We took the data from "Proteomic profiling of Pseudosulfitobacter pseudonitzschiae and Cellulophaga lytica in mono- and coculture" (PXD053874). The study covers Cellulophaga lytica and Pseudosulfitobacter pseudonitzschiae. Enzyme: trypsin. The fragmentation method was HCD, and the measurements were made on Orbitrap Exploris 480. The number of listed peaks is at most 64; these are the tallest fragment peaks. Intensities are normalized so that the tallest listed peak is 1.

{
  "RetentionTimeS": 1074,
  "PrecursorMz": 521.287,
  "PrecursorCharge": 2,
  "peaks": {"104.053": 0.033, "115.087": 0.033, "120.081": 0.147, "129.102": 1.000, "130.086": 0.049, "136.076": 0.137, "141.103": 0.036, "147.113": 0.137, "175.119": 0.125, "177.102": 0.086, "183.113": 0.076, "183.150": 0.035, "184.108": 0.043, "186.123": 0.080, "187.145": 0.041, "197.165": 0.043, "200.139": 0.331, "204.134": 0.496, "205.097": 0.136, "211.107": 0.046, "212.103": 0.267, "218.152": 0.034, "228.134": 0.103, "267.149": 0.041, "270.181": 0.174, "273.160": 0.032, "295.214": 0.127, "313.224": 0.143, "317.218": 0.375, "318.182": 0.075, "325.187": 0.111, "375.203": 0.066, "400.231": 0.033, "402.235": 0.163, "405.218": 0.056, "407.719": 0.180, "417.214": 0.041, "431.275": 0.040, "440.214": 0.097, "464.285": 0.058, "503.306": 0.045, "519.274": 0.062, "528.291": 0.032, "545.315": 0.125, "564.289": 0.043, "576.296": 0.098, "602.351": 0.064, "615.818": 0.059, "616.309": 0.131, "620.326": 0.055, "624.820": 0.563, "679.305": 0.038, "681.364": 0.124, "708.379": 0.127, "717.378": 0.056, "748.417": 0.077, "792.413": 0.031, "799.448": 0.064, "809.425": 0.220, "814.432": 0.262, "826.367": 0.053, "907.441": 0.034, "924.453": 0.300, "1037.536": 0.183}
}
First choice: INPDSLPTGK
Reliability: 0.90
Explained intensity: 39%
Backbone bonds with an ion: 6 of 9
Taxon: Cellulophaga lytica
Peak annotations:
- y1-H2O, 129.102
- y1-NH3, 130.086
- y1, 147.113
- y2-H2O, 186.123
- a2, 200.139
- y2, 204.134
- b2-NH3, 211.107
- b2, 228.134
- b3, 325.187
- y4, 402.235
- y8^2, 407.719
- b4, 440.214
- y6, 602.351
- y7, 717.378
- y8, 814.432
Looks chimeric with: AKLPNLDTYNQKR, charge 3, m/z 520.96; its peaks: y1 175.119, b3 313.224, y3 431.275, y4 545.315, y5 708.379, y6 809.425, y7 924.453, y8 1037.536